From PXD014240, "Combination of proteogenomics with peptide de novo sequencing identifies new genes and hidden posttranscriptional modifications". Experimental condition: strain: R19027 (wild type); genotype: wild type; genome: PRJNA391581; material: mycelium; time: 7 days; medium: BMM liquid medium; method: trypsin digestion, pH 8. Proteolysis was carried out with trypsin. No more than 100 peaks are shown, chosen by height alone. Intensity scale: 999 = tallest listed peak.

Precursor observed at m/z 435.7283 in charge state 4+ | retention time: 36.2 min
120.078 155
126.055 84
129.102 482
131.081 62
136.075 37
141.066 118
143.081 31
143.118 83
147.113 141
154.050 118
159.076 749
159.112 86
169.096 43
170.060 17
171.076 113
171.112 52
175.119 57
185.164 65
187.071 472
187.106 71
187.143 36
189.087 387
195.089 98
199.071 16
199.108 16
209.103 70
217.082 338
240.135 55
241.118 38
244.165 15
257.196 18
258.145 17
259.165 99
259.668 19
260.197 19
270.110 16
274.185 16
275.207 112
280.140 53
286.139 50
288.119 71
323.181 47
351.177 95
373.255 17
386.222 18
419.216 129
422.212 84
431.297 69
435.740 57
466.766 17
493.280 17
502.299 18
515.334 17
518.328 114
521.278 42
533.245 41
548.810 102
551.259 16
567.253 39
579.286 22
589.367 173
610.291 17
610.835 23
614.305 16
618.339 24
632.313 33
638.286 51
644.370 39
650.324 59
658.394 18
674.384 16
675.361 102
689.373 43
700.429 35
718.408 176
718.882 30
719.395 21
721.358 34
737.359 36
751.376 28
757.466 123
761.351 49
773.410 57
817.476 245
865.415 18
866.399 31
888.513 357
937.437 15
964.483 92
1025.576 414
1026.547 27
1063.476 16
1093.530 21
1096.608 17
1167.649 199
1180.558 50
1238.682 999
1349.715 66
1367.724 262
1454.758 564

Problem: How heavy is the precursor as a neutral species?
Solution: Evaluating 4 × (m/z − 1.00728) gives 1738.884 Da.

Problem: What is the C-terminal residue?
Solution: Lysine (K).

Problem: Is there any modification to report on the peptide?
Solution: Yes. What should be reported: deamidation on N1.

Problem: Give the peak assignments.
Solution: [(147.113, "y1 +K"), (275.207, "y2 +K"), (431.297, "y4 +GV"), (518.328, "y5 +S"), (589.367, "y6 +A"), (718.408, "y7 +E"), (817.476, "y8 +V"), (888.513, "y9 +A"), (1025.576, "y10 +H"), (1096.608, "y11 +A"), (548.810, "y11^2+"), (1167.649, "y12 +A"), (1238.682, "y13 +A"), (1367.724, "y14 +E"), (1454.758, "y15 +S"), (187.071, "b2 +N(deam)A"), (286.139, "b3 +V"), (129.102, "y1-H2O"), (257.196, "y2-H2O"), (610.835, "y13-H2O^2+"), (1349.715, "y14-H2O"), (675.361, "y14-H2O^2+"), (718.882, "y15-H2O^2+"), (159.076, "a2"), (258.145, "a3"), (143.081, "internal-AA"), (143.118, "internal-AV-CO"), (159.112, "internal-VS-CO"), (169.096, "internal-VS-H2O"), (171.112, "internal-AV"), (187.106, "internal-VS"), (189.087, "internal-SE-CO"), (199.071, "internal-SE-H2O"), (209.103, "internal-AH"), (217.082, "internal-SE"), (270.110, "internal-SEA-H2O"), (280.140, "internal-AAH"), (288.119, "internal-SEA"), (351.177, "internal-AAAH")]

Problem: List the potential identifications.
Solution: N(deam)AVSEAAAHAVEASGVKK, good

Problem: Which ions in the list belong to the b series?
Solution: b2 and b3.

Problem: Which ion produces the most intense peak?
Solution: For m/z 1238.682, the assignment is y13: the last 13 residues (AAAHAVEASGVKK), charge 1+.